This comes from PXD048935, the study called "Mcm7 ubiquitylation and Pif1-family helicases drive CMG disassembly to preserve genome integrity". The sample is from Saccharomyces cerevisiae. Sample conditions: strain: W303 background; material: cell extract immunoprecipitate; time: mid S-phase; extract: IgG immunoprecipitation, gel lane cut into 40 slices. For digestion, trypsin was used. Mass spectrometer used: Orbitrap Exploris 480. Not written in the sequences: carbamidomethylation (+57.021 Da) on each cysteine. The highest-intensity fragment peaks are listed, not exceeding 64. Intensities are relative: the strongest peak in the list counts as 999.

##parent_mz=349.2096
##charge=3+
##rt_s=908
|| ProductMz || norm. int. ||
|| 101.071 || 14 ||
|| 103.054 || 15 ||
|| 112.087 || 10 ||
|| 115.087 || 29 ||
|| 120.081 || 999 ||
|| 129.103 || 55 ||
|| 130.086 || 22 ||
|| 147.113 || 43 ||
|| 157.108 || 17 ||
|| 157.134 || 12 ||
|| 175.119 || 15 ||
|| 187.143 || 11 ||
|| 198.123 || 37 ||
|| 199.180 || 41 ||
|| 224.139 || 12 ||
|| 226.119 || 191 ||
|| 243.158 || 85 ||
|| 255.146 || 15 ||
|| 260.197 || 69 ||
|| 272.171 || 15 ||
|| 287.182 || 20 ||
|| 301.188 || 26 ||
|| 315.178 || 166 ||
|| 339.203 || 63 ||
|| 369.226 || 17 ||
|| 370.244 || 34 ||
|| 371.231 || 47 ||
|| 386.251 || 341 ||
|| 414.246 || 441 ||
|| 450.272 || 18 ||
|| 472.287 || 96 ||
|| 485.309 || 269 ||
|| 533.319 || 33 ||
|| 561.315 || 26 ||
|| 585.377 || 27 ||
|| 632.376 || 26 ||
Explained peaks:
m/z 147.113: y1 +K
m/z 260.197: y2 +L
m/z 485.309: y4 +PQ
m/z 243.158: y4²⁺
m/z 632.376: y5 +F
m/z 315.178: b3 +RTG
m/z 414.246: b4 +V
m/z 561.315: b5 +F
m/z 129.103: y1-H2O
m/z 130.086: y1-NH3
m/z 370.244: y3-H2O
m/z 371.231: y3-NH3
m/z 287.182: a3
m/z 386.251: a4
m/z 533.319: a5
m/z 198.123: int. PQ-CO
m/z 226.119: int. PQ
m/z 339.203: int. PQL
m/z 101.071: imm. Q
m/z 112.087: imm. R-NH3
m/z 120.081: imm. F
Putative peptide: RTGVFPQLK
Match confidence: 99%
PTMs: none
Precursor error: -1.0 ppm
Protein: DNA replication licensing factor MCM2 (MCM2, P29469)
Observed mass: 1044.607 Da
Residues the ladder does not order: R1-G3, P6-Q7